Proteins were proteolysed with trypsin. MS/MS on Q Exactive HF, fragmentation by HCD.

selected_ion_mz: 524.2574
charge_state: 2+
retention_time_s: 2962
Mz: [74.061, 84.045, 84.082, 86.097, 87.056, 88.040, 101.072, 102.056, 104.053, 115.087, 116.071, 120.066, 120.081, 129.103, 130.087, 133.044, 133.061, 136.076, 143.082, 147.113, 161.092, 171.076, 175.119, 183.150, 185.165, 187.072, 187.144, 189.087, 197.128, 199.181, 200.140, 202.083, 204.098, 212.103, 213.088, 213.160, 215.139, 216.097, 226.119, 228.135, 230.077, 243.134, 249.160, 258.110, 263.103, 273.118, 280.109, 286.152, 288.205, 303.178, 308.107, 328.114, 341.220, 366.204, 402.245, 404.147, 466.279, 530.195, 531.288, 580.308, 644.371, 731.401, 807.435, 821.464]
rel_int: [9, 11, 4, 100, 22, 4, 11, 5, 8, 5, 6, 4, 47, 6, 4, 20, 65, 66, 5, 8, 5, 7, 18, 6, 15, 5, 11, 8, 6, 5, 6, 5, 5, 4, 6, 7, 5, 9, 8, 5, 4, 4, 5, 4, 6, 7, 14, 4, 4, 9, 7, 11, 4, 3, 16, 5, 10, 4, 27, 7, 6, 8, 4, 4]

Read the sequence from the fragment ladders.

The neutral mass is 1046.500 Da for the 2+ precursor at m/z 524.2574.

Stepping through the y ions from the C-terminus, beginning from water plus a proton (19.018):
y1 175.119: +156.101 = R
y2 303.178: +128.059 = Q
y3 402.245: +99.067 = V
y4 531.288: +129.043 = E
y5 644.371: +113.083 = L/I
y6 807.435: +163.064 = Y
Going from the last y ion to the whole peptide (MH+): 240.07 = an unread stretch

That gives (240.07 Da)YLEVQR; these steps do not settle the rest. Read L as L or I.

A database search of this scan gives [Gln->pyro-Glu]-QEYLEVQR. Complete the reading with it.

- [Gln->pyro-Glu]-QE: calculated 240.075, observed 240.07
Whole peptide: calculated 1046.503 Da, measured 1046.500.

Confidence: 99%
Interpreted peaks: a1 (84.045) | imm. L/I (86.097) | imm. Q (101.072) | imm. E (102.056) | imm. Y (136.076) | y1 (175.119) | a2 (213.088) | y2-NH3 (286.152) | y2 (303.178) | y3 (402.245) | b3 (404.147) | y4 (531.288) | y5 (644.371) | y6 (807.435)